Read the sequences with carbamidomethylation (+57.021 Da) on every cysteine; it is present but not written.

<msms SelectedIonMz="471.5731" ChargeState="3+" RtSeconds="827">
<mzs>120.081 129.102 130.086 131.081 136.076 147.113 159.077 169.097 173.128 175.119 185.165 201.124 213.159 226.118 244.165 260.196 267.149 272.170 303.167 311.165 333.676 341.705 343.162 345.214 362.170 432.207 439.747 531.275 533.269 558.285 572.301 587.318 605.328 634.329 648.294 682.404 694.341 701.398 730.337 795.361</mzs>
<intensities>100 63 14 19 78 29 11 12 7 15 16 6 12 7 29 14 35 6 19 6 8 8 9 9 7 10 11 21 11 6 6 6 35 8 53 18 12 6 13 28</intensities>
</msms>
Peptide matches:
  STKDVYNPYTPK (99%)
Mods: none
Calculated mass: 1411.6983 Da
Mass error: -0.6 ppm
Cleavages seen: 7 of 11
Ions assigned:
m/z 147.11: y1
m/z 244.17: y2
m/z 345.21: y3
m/z 605.33: y5
m/z 303.17: y5++
m/z 432.21: b4
m/z 531.28: b5
m/z 694.34: b6
m/z 129.10: y1-H2O
m/z 130.09: y1-NH3
m/z 587.32: y5-H2O
m/z 362.17: int. PYT
m/z 136.08: Y immonium

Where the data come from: Cleaved with trypsin. Fragmented using HCD.